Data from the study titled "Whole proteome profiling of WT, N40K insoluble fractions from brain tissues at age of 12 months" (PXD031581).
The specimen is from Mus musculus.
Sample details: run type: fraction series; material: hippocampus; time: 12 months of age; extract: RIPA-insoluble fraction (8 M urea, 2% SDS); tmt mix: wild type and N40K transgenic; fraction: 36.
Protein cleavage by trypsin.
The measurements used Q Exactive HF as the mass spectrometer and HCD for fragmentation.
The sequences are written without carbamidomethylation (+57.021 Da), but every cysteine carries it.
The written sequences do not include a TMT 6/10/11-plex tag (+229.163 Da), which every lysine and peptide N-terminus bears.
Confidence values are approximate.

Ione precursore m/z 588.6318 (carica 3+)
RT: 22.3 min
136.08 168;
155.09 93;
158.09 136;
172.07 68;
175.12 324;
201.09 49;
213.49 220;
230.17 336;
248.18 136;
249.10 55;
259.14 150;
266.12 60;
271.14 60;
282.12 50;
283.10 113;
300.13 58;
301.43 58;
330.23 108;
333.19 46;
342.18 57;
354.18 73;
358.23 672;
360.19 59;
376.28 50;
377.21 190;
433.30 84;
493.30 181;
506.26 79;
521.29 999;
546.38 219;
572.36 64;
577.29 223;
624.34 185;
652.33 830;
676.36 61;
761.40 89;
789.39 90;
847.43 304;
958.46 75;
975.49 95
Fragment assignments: 136.08 is immonium Y, 158.09 is y1-NH3, 172.07 is internal-GN, 175.12 is y1, 201.09 is internal-AE, 230.17 is whole tag, 259.14 is y2-NH3, 266.12 is internal-HQ, 271.14 is internal-GNV, 300.13 is internal-QGN, 330.23 is a1, 342.18 is internal-GNVA, 358.23 is b1, 360.19 is y3-NH3, 377.21 is y3, 493.30 is a2, 506.26 is y4, 521.29 is b2, 577.29 is y5, 624.34 is a3, 652.33 is b3, 676.36 is y6, 761.40 is a4, 789.39 is b4, 847.43 is y8, 958.46 is y9-NH3, 975.49 is y9
Leading candidate: QYMHQGNVAETTR (confidence 99%)
Modifications: only the fixed ones | Calculated monoisotopic mass: 1762.8624 Da | Intensity explained: 82% | Cleavages seen: 10 of 12 | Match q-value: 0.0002 | Organism: Mus musculus | Precursor neutral mass: 1762.874 Da | Residues the ladder does not order: G6-N7